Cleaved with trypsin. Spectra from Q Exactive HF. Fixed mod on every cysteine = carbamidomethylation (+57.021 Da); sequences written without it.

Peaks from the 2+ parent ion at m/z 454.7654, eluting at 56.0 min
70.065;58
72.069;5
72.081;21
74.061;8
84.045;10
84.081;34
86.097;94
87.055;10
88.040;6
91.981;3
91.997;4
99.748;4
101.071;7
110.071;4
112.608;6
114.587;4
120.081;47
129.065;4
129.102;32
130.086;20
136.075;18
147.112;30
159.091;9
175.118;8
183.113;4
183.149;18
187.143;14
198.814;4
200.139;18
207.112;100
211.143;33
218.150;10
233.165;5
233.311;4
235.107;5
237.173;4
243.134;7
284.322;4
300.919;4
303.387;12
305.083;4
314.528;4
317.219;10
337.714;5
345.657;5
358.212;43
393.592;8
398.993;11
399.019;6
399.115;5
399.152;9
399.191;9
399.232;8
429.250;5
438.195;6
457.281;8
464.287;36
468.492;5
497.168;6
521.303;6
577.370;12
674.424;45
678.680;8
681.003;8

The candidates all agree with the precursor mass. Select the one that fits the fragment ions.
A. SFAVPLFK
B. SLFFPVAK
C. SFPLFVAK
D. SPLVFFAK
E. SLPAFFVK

The answer is C. Match counts for b and y ions: 4 for A, 3 for B, 8 for C, 2 for D and 1 for E.

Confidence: 99%
Labelled peaks: 147.112 (y1) | 218.150 (y2) | 317.219 (y3) | 464.287 (y4) | 577.370 (y5) | 674.424 (y6) | 337.714 (y6 2+) | 235.107 (b2) | 129.102 (y1-H2O) | 130.086 (y1-NH3) | 200.139 (y2-H2O) | 207.112 (a2) | 183.149 (int. PL-CO) | 211.143 (int. PL) | 358.212 (int. FPL) | 457.281 (int. PLFV) | 70.065 (Imm-P) | 72.081 (Imm-V) | 84.081 (Imm-K-NH3) | 86.097 (Imm-L/I) | 120.081 (Imm-F)